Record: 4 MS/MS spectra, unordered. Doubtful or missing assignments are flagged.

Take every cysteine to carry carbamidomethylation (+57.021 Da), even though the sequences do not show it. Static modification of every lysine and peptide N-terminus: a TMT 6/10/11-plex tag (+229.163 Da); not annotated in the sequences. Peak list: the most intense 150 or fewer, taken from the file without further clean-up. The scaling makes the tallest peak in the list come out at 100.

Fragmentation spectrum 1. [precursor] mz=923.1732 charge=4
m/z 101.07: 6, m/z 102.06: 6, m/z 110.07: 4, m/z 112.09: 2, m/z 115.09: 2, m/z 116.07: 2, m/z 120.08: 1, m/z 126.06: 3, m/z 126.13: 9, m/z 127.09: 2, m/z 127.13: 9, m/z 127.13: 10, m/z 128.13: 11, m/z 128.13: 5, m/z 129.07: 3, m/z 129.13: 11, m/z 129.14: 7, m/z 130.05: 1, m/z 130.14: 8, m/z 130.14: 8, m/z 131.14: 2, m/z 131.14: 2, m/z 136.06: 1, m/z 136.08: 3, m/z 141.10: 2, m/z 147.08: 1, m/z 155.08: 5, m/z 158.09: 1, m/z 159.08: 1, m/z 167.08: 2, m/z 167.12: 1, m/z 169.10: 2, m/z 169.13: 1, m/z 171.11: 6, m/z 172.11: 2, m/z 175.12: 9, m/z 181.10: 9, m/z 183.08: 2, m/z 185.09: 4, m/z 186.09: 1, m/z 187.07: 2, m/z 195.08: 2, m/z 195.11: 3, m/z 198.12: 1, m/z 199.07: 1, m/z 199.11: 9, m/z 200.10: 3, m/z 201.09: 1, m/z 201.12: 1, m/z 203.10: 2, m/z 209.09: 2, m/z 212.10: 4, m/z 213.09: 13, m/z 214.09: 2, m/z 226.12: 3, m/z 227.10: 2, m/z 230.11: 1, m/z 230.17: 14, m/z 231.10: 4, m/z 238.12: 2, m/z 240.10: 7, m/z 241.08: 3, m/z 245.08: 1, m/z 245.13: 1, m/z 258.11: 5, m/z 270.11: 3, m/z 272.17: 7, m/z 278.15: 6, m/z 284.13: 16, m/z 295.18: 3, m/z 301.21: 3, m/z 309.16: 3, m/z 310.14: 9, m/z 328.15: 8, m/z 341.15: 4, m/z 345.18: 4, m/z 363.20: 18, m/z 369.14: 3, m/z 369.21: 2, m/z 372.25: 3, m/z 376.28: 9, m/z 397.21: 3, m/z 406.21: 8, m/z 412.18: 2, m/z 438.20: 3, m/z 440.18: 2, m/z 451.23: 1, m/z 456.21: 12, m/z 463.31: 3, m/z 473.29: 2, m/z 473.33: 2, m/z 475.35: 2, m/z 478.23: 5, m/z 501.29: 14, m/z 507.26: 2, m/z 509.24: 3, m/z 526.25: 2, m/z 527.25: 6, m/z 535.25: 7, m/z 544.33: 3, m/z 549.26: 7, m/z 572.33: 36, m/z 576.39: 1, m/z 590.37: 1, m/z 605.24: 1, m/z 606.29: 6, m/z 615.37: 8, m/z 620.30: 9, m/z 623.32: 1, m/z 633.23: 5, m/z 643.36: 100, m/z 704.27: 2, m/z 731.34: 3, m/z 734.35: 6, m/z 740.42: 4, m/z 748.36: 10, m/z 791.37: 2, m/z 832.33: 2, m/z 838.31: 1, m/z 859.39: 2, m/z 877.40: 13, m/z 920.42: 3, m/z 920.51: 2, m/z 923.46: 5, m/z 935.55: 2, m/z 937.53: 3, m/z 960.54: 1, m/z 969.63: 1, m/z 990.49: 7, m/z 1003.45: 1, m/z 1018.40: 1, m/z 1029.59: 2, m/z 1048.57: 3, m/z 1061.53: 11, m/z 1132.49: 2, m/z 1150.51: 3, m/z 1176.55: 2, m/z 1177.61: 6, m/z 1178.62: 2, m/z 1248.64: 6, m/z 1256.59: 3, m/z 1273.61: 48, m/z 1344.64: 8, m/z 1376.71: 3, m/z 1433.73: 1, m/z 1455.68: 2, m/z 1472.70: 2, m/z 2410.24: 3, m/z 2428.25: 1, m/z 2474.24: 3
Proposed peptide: AAEAAPPT[Phospho]QEAQGETEPTEQAPDALEQAADTSR
ID confidence: very strong, 98%
Monoisotopic mass: 3688.6580 Da
Interpreted peaks: 101.07 (Imm-Q) | 102.06 (Imm-E) | 112.09 (Imm-R-NH3) | 126.13 (reporter) | 127.13 (reporter) | 127.13 (reporter) | 128.13 (reporter) | 128.13 (reporter) | 129.13 (reporter) | 129.14 (reporter) | 130.14 (reporter) | 130.14 (reporter) | 131.14 (reporter) | 131.14 (reporter) | 141.10 (AP-CO internal) | 158.09 (y1-NH3) | 159.08 (GE-CO internal) | 167.12 (PP-CO internal) | 169.10 (AP internal) | 171.11 (PT-CO internal) | 172.11 (AQ-CO internal) | 175.12 (y1) | 181.10 (PT-H2O internal) | 183.08 (AE-H2O internal) | 185.09 (PD-CO internal) | 186.09 (QG internal) | 187.07 (GE internal) | 195.11 (PP internal) | 199.11 (PT internal) | 200.10 (AQ internal) | 201.09 (AE internal) | 203.10 (ET-CO internal) | 209.09 (EP-H2O internal) | 213.09 (PD internal) | 214.09 (PD internal iso1) | 227.10 (EP internal) | 230.11 (QE-CO internal) | 230.17 (tag ion) | 231.10 (ET internal) | 240.10 (QE-H2O internal) | 245.13 (y2-NH3) | 258.11 (QE internal) | 284.13 (APD internal) | 301.21 (b1) | 363.20 (y3) | 372.25 (b2) | 397.21 (PDAL internal) | 412.18 (QAPD internal) | 456.21 (PTEQ internal) | 473.29 (a3) | 478.23 (y4) | 501.29 (b3) | 526.25 (PDALE internal) | 527.25 (PTEQA internal) | 544.33 (a4) | 549.26 (y5) | 572.33 (b4) | 615.37 (a5) | 620.30 (y6) | 633.23 (PPT[Phospho]QE internal) | 643.36 (b5) | 704.27 (PPT[Phospho]QEA internal) | 731.34 (y7-NH3) | 740.42 (b6) | 748.36 (y7) | 859.39 (y8-H2O) | 877.40 (y8) | 920.51 (b8-H3PO4) | 990.49 (y9) | 1048.57 (b9-H3PO4) | 1061.53 (y10) | 1176.55 (y11) | 1177.61 (b10-H3PO4) | 1178.62 (b10-H3PO4 iso1) | 1248.64 (b11-H3PO4) | 1256.59 (y12-NH3) | 1273.61 (y12) | 1344.64 (y13) | 1376.71 (b12-H3PO4) | 1433.73 (b13-H3PO4) | 1455.68 (y14-NH3) | 1472.70 (y14)

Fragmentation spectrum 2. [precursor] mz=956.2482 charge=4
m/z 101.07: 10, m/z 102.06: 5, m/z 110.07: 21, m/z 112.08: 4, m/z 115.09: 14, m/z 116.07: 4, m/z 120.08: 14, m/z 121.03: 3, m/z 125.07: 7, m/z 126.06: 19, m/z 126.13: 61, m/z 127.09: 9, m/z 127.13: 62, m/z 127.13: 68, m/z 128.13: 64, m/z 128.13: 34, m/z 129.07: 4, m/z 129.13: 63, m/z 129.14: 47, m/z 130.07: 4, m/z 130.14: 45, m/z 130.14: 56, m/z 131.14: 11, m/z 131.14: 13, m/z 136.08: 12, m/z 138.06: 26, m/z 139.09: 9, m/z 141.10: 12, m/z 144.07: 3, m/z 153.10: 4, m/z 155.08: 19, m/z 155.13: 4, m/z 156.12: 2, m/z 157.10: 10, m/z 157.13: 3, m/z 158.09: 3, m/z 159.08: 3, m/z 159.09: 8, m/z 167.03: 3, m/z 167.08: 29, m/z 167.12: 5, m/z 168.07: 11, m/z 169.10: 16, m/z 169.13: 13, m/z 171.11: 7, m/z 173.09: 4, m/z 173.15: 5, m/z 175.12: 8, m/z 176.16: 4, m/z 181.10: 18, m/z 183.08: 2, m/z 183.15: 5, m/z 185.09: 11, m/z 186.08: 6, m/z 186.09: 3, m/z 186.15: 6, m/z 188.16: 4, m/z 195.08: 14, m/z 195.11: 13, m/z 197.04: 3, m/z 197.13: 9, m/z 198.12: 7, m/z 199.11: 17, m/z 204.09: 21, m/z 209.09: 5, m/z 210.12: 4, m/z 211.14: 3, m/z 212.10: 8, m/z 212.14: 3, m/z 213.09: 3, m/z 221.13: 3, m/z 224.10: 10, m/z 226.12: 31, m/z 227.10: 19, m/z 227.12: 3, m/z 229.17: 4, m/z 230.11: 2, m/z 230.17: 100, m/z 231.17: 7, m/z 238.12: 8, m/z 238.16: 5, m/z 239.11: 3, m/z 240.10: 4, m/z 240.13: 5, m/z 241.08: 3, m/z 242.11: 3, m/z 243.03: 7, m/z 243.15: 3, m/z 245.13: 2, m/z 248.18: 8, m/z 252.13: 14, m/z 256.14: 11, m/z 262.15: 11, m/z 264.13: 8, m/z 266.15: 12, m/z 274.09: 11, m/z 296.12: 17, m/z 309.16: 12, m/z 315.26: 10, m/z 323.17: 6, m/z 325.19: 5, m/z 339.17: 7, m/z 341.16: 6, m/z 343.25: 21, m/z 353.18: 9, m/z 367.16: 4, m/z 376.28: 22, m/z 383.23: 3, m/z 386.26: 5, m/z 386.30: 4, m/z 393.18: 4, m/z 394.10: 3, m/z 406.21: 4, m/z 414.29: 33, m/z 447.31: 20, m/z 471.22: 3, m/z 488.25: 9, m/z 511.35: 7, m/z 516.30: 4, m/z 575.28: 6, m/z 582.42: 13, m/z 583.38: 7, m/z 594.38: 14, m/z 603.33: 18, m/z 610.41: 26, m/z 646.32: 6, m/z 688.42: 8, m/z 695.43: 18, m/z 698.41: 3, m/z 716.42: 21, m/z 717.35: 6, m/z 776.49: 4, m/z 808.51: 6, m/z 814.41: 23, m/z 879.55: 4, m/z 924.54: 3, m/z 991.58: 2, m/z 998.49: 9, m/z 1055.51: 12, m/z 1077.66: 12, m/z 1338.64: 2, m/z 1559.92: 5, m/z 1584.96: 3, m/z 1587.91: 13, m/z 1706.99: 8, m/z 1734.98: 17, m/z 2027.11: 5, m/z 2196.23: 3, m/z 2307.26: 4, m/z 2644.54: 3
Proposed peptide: GTQSLPTASASKFPSS[Phospho]GPVT[Phospho]PQPTALTFAK
ID confidence: very weak, 35%
Not ruled out: GTQSLPTASASKFPS[Phospho]SGPVT[Phospho]PQPTALTFAK (very weak, 30%); GTQSLPTASASKFPS[Phospho]S[Phospho]GPVTPQPTALTFAK (very weak, 15%)
Interpreted peaks, assuming the first: 101.07 (Imm-Q) | 120.08 (Imm-F) | 126.13 (reporter) | 127.13 (reporter) | 127.13 (reporter) | 128.13 (reporter) | 128.13 (reporter) | 129.13 (reporter) | 129.14 (reporter) | 130.14 (reporter) | 130.14 (reporter) | 131.14 (reporter) | 131.14 (reporter) | 230.17 (tag ion) | 231.17 (tag ion iso1) | 376.28 (y1) | 447.31 (y2) | 516.30 (b3) | 594.38 (y3) | 603.33 (b4) | 688.42 (a5) | 695.43 (y4) | 698.41 (b5-H2O) | 716.42 (b5) | 808.51 (y5) | 879.55 (y6) | 1077.66 (y8) | 1559.92 (a12) | 1587.91 (b12) | 1706.99 (a13) | 1734.98 (b13)

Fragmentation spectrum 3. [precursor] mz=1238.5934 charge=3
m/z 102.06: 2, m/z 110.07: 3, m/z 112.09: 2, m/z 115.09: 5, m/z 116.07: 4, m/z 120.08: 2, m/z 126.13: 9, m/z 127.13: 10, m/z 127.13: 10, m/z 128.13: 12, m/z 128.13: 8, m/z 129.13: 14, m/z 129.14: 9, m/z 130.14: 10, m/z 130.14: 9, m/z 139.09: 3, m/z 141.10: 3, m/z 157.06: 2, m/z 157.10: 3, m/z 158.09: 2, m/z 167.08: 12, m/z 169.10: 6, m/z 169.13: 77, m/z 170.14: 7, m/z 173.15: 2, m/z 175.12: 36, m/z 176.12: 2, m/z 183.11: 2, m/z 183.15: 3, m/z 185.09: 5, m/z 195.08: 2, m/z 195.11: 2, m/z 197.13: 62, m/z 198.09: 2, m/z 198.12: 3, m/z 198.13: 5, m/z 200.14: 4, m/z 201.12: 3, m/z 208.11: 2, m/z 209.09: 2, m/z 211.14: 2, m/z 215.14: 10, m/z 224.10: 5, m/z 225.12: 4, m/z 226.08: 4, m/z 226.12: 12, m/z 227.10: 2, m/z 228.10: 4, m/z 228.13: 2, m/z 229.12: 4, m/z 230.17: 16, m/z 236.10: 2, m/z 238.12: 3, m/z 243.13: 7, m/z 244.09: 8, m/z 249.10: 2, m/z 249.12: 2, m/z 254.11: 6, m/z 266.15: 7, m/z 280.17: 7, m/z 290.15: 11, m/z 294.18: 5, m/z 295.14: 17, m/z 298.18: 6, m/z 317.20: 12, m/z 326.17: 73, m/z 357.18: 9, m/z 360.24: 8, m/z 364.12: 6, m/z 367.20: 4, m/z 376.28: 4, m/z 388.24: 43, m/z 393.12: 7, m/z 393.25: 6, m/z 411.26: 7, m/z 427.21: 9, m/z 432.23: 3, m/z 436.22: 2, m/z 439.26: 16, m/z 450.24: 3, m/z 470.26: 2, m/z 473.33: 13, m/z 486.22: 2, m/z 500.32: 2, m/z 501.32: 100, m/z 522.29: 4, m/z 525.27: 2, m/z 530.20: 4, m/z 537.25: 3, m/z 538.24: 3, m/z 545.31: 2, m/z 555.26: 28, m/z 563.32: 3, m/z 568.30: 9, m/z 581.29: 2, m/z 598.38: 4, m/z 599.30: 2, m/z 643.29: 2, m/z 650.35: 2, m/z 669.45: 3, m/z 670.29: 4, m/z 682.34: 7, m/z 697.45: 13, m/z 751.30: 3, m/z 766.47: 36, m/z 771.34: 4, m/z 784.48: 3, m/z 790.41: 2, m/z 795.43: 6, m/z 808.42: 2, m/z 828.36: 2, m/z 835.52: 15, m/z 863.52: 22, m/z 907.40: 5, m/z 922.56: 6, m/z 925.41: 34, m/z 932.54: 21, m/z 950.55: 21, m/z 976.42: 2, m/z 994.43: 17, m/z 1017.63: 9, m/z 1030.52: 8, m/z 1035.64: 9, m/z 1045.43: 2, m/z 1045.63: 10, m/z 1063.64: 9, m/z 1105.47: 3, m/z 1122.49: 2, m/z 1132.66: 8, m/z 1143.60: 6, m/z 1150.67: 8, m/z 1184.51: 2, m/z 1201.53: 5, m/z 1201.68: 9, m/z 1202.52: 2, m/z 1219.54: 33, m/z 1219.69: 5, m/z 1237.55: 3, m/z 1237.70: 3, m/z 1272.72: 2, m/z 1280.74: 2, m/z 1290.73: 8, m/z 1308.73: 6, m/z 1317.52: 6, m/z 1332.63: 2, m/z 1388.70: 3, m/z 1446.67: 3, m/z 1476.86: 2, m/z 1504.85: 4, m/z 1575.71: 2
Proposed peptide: SALPVS[Phospho]PSISSAPVPVEIENLPQS[Phospho]PGTDQHDR
ID confidence: moderate, 80%
Not ruled out: SALPVSPS[Phospho]ISSAPVPVEIENLPQS[Phospho]PGTDQHDR (very weak, 15%)
Interpreted peaks, assuming the first: 102.06 (Imm-E) | 110.07 (Imm-H) | 112.09 (Imm-R-NH3) | 126.13 (reporter) | 127.13 (reporter) | 127.13 (reporter) | 128.13 (reporter) | 128.13 (reporter) | 129.13 (reporter) | 129.14 (reporter) | 130.14 (reporter) | 130.14 (reporter) | 141.10 (AP-CO internal) | 157.10 (PS-CO internal) | 158.09 (y1-NH3) | 167.08 (PS-H2O internal) | 169.10 (AP internal) | 169.13 (PV-CO internal) | 170.14 (PV-CO internal iso1) | 175.12 (y1) | 176.12 (y1 iso1) | 183.11 (SI-H2O internal) | 183.15 (LP-CO internal) | 185.09 (PS internal) | 197.13 (PV internal) | 198.12 (PQ-CO internal) | 198.13 (PV internal iso1) | 200.14 (NL-CO internal) | 201.12 (SI internal) | 211.14 (LP internal) | 215.14 (EI-CO internal) | 225.12 (EI-H2O internal) | 226.08 (EN-H2O internal) | 226.12 (PQ internal) | 228.13 (NL internal) | 229.12 (VE internal) | 230.17 (tag ion) | 243.13 (EI internal) | 244.09 (EN internal) | 280.17 (PSI-H2O internal) | 290.15 (y2) | 294.18 (PVP internal) | 298.18 (PSI internal) | 317.20 (b1) | 326.17 (PVE internal) | 357.18 (IEN internal) | 360.24 (a2) | 364.12 (PVS[Phospho] internal) | 388.24 (b2) | 393.12 (PQS[Phospho] internal) | 393.25 (PVPV internal) | 427.21 (y3) | 439.26 (PVEI internal) | 470.26 (IENL internal) | 473.33 (a3) | 486.22 (EIEN internal) | 501.32 (b3) | 522.29 (PVPVE internal) | 537.25 (y4-H2O) | 538.24 (y4-NH3) | 555.26 (y4) | 568.30 (PVEIE internal) | 598.38 (b4) | 669.45 (a5) | 670.29 (y5) | 682.34 (PVEIEN internal) | 697.45 (b5) | 766.47 (b6-H3PO4) | 771.34 (y6) | 828.36 (y7) | 863.52 (b7-H3PO4) | 907.40 (y8-H2O) | 925.41 (y8) | 950.55 (b8-H3PO4) | 994.43 (y9-H3PO4) | 1030.52 (b8-H2O) | 1063.64 (b9-H3PO4) | 1122.49 (y10-H3PO4) | 1143.60 (b9-H2O) | 1150.67 (b10-H3PO4) | 1219.54 (y11-H3PO4) | 1308.73 (b12-H3PO4) | 1317.52 (y11) | 1332.63 (y12-H3PO4) | 1388.70 (b12-H2O) | 1446.67 (y13-H3PO4) | 1504.85 (b14-H3PO4) | 1575.71 (y14-H3PO4)

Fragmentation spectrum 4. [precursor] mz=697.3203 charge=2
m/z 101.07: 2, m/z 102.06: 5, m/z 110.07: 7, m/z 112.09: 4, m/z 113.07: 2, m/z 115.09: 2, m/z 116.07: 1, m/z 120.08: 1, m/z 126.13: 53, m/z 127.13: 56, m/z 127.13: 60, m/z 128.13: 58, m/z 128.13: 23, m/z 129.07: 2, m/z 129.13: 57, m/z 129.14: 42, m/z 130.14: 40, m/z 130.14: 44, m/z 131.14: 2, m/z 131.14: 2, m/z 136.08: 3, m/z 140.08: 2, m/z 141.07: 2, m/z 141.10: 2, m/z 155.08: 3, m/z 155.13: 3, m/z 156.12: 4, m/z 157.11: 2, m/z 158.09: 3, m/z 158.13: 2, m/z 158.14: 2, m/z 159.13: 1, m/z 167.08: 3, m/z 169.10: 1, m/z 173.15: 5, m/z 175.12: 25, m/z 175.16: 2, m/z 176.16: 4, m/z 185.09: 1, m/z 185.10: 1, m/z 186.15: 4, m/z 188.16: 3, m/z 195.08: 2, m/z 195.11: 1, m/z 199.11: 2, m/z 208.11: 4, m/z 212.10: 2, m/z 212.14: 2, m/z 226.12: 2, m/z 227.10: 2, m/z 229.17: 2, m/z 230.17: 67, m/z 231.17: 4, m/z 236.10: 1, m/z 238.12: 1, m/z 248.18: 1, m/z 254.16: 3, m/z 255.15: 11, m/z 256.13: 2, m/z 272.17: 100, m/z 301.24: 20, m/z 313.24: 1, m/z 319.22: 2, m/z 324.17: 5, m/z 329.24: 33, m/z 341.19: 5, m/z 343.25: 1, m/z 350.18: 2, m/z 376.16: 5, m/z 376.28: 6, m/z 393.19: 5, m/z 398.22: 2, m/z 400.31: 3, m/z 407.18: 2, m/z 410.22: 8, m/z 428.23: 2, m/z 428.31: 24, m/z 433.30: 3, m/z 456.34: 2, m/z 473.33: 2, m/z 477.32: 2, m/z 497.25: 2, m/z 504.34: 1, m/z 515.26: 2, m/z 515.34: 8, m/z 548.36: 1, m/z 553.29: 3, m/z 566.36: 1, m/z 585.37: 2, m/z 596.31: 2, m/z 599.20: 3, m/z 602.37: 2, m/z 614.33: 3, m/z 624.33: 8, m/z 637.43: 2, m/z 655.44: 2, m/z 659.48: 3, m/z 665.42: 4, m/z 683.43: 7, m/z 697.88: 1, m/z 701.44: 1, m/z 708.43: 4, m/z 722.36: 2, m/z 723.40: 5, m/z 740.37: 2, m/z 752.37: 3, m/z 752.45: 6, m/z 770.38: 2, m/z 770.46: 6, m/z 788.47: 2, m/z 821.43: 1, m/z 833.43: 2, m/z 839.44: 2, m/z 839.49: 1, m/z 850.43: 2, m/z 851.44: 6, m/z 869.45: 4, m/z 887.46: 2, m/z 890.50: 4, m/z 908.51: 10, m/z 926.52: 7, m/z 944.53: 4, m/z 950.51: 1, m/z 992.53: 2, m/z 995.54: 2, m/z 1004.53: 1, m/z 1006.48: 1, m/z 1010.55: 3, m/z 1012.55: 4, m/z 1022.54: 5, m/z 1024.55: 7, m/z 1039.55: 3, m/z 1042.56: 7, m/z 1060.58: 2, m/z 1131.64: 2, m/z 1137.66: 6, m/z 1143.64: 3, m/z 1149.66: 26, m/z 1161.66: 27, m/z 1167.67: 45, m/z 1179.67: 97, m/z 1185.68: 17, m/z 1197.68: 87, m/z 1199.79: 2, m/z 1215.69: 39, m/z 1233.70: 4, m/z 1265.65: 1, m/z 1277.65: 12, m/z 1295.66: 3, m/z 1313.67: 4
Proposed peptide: VVSS[Phospho]VSSS[Phospho]PR
ID confidence: strong, 95%
Monoisotopic mass: 1392.6254 Da
Interpreted peaks: 112.09 (Imm-R-NH3) | 126.13 (reporter) | 127.13 (reporter) | 127.13 (reporter) | 128.13 (reporter) | 128.13 (reporter) | 129.13 (reporter) | 129.14 (reporter) | 130.14 (reporter) | 130.14 (reporter) | 131.14 (reporter) | 131.14 (reporter) | 157.11 (y1-H2O) | 158.09 (y1-NH3) | 175.12 (y1) | 230.17 (tag ion) | 231.17 (tag ion iso1) | 254.16 (y2-H2O) | 255.15 (y2-NH3) | 272.17 (y2) | 301.24 (a1) | 329.24 (b1) | 341.19 (y3-H3PO4) | 400.31 (a2) | 428.23 (y4-H3PO4) | 428.31 (b2) | 515.26 (y5-H3PO4) | 515.34 (b3) | 614.33 (y6-H3PO4) | 683.43 (b5-H3PO4) | 770.46 (b6-H3PO4) | 850.43 (b6-H2O)

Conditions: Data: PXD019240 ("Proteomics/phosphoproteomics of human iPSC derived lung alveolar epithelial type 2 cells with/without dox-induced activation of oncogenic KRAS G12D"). Origin (species): Homo sapiens. Human iPSC-derived alveolar epithelial type 2 cells (iAEC2s) engineered with a doxycycline-inducible oncogenic KRAS G12D cassette were used to model the earliest events of lung adenocarcinoma initiation. Dox-exposed and vehicle-exposed cells were compared by TMT-labelled deep proteomics and phosphoproteomics; all eight samples were pooled in one TMT set, so every run holds both conditions. Proteolytic enzyme: trypsin. Instrument for these spectra: Q Exactive HF-X. Charge deconvolution was applied to those fragments whose charge was readable.